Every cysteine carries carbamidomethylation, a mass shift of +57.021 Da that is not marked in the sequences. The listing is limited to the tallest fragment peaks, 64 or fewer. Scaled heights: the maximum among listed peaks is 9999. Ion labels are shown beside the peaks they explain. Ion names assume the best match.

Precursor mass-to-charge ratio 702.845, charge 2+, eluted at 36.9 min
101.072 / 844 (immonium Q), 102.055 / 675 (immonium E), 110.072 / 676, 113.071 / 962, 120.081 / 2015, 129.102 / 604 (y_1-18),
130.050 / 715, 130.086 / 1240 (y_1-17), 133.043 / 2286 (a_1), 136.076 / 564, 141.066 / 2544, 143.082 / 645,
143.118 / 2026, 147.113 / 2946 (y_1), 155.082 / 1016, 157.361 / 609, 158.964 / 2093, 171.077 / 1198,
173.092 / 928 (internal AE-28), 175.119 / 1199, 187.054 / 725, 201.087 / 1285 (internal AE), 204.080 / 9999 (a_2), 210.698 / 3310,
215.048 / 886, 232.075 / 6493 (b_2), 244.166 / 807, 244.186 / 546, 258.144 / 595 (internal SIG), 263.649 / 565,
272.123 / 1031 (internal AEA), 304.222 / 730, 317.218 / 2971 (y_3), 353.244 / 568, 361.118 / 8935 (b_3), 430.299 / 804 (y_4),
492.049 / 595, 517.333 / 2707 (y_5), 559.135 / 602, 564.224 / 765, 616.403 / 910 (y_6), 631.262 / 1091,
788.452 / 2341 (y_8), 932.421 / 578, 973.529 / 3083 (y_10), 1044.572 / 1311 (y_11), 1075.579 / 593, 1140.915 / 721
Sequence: CAEAGQGDVSIGIK
Assignment confidence: 0.99
Not ruled out: n/a
Calculated mass: 1403.6715 Da
Cleavages seen: 9 of 13
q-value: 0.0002
Protein match: Filamin-A (FLNA, P21333)
Protein's organism: Homo sapiens
Precursor neutral mass: 1403.675 Da
Cleavage: one end was not made by the enzyme
Order taken from the database: C1-A2, G5-Q6, G7-D8, G12-I13

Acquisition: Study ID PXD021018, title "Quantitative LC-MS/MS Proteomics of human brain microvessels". Sampled organism(s): Homo sapiens. Experimental condition: material: brain microvessels; extract: tryptic peptides (FASP). The protease here was trypsin. Spectra from Q Exactive HF, fragmentation method HCD.